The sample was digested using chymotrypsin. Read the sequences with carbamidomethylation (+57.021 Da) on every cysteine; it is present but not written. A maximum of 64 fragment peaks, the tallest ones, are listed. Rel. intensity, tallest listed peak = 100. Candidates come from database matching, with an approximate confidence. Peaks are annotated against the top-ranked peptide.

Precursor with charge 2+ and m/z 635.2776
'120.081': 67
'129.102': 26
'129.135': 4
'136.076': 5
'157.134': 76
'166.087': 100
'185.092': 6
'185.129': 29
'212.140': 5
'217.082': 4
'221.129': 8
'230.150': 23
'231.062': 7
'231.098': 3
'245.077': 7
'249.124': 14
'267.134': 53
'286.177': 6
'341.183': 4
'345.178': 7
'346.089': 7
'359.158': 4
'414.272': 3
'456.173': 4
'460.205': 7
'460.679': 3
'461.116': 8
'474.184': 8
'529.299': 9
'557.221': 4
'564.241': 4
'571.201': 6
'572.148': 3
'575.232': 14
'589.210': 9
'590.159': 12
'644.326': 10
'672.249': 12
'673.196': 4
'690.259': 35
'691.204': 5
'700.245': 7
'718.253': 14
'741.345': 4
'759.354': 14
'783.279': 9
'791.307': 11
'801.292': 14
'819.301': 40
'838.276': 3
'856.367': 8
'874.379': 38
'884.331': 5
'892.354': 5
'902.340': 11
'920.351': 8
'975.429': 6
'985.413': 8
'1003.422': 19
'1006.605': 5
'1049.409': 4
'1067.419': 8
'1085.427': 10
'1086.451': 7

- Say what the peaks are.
  y1+ +F	166.087
y2+ +T	267.134
y9+	1085.427
b2+ +AI	185.129
b3+ +T	286.177
b4+ +K	414.272
b5+ +D	529.299
b6+ +D	644.326
b7+ +D	759.354
b8+ +D	874.379
b9+ +E	1003.422
y2-H2O+	249.124
y7-H2O+	838.276
y9-H2O+	1067.419
b7-H2O+	741.345
b8-H2O+	856.367
b9-H2O+	985.413
b10-H2O+	1086.451
a2+	157.134
a9+	975.429
TK-H2O internal	212.140
DE-CO internal	217.082
TK internal	230.150
DD internal	231.062
ET internal	231.098
DE internal	245.077
TKD internal	345.178
DDD internal	346.089
KDD internal	359.158
TKDD internal	460.205
DDDD internal	461.116
KDDD internal	474.184
imm. F	120.081

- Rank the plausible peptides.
  AITKDDDDETF
Conf.: 0.99
Not ruled out: n/a

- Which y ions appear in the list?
  y1, y2 and y9.

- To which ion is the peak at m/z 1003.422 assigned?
  The peak at m/z 1003.422 comes from b9+, that is, the first 9 residues (AITKDDDDE), charge 1+.